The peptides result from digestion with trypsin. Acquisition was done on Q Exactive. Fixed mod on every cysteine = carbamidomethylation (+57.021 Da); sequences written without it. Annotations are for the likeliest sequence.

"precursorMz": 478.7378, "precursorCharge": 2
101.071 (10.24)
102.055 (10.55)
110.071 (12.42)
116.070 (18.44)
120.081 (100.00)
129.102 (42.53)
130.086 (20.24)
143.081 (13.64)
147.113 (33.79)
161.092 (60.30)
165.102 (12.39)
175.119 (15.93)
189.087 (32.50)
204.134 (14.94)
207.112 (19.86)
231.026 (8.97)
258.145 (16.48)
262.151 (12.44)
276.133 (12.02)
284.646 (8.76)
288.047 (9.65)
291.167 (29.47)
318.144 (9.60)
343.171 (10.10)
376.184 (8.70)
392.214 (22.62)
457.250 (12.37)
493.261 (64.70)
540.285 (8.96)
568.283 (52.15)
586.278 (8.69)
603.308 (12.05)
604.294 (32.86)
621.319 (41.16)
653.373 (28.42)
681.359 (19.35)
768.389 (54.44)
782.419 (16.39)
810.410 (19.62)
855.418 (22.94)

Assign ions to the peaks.
147.113 (y1), 204.134 (y2), 291.167 (y3), 392.214 (y4), 493.261 (y5), 621.319 (y6), 768.389 (y7), 855.418 (y8), 189.087 (b2), 129.102 (y1-H2O), 130.086 (y1-NH3), 603.308 (y6-H2O), 604.294 (y6-NH3), 376.184 (y7-NH3^2+), 318.144 (b3-H2O), 161.092 (a2), 276.133 (int. FQ), 101.071 (immonium Q), 120.081 (immonium F)

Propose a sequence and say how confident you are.
TSFQTTSGK, probability 99%

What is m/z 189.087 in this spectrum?
m/z 189.087 is assigned as b2, that is, the first 2 residues (TS), charge 1+.